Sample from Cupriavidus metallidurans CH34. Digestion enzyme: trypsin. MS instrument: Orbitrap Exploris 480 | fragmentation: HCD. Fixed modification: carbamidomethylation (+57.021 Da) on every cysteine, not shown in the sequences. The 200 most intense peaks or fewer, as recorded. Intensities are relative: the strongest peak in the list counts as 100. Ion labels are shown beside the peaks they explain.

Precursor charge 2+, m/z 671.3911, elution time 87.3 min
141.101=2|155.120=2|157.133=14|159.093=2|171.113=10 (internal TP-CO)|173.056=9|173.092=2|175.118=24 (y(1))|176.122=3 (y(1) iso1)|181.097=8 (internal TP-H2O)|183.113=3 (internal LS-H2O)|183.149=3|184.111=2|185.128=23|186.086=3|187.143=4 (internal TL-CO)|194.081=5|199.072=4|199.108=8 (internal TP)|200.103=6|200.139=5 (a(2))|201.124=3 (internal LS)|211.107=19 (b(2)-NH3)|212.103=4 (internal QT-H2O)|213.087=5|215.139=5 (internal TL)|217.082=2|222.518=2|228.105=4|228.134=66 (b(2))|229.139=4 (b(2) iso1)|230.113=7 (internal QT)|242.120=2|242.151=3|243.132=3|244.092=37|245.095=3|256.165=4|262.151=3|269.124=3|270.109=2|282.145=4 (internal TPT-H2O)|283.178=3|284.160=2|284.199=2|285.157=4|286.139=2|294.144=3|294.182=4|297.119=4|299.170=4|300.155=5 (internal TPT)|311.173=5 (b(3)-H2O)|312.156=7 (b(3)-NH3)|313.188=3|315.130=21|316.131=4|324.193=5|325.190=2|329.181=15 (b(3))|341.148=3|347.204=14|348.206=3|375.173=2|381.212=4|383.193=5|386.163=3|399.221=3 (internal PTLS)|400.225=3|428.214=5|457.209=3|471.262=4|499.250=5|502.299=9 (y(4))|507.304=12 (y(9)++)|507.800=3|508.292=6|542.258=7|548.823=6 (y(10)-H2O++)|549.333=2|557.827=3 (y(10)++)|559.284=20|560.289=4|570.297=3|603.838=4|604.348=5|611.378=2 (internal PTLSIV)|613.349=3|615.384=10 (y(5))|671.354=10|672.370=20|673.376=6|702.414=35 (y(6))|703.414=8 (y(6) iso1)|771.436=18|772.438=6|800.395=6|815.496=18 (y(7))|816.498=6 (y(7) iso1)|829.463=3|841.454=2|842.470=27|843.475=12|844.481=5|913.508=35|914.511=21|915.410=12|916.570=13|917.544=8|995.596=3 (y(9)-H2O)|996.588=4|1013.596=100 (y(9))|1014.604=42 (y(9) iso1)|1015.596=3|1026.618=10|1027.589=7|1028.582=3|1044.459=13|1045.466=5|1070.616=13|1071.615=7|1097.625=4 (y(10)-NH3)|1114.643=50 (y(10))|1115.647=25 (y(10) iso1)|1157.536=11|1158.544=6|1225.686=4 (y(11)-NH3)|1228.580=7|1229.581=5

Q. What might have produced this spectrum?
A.
* VQTPTLSIVVER (firm)
Apparently also in the isolation window: DGAALAAVLPDTAR, charge 2, m/z 670.86; its peaks: b(2) 173.056, b(3) 244.092, b(4) 315.130, y(3) 347.204, b(5) 428.214, b(6) 499.250, y(5) 559.284, y(6) 672.370, y(7) 771.436, y(8) 842.470, y(9) 913.508